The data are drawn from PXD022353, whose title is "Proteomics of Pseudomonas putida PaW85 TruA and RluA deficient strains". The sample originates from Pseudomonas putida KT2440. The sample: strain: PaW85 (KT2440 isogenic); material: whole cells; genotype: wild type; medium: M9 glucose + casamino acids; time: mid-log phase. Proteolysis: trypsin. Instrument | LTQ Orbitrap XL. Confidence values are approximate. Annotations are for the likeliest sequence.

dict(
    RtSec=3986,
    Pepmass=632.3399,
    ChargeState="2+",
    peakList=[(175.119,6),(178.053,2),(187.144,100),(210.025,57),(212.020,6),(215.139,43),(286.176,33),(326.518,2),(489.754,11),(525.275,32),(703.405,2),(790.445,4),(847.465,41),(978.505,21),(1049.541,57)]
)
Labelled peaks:
175.12: y1+ +R
703.41: y6+
790.45: y7+ +S
847.47: y8+ +G
978.51: y9+ +M
489.75: y9++
1049.54: y10+ +A
525.28: y10++
215.14: b2+ +TI
286.18: b3+ +A
187.14: a2+
ID: TIAMGSTEGLKR
Probability: 0.99
Modifications: none; Theoretical neutral mass: 1262.6653 Da; Protein match: ATP synthase subunit beta (atpD, Q88BX4); Protein positions: 52-63; Neutral mass: 1262.665 Da; Stretches of unproven order: T1-I2, T7-K11